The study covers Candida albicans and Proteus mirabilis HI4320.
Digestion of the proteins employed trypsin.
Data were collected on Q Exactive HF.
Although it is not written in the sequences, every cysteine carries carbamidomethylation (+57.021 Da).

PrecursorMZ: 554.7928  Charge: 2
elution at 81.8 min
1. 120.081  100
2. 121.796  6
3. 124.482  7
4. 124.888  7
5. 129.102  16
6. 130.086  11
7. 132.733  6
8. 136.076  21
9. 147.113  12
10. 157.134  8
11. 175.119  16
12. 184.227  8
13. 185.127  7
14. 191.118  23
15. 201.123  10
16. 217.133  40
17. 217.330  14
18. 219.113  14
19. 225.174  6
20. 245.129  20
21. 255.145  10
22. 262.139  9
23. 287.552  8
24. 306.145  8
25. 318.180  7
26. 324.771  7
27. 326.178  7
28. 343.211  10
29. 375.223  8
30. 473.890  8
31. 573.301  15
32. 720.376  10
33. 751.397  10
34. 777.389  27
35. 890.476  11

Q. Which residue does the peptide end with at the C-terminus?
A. R, that is, arginine.

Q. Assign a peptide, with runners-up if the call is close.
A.
#1 FALGFTEAPR - 99%

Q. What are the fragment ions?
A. 120.081 F immonium, 777.389 y7, 191.118 a2, 175.119 y1, 573.301 y5, 219.113 b2, 890.476 y8, 343.211 y3, 255.145 y2-NH3, 720.376 y6, 306.145 int(GFT), 318.180 int(LGF), 326.178 y3-NH3

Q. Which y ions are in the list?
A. y1, y3, y5, y6, y7 and y8.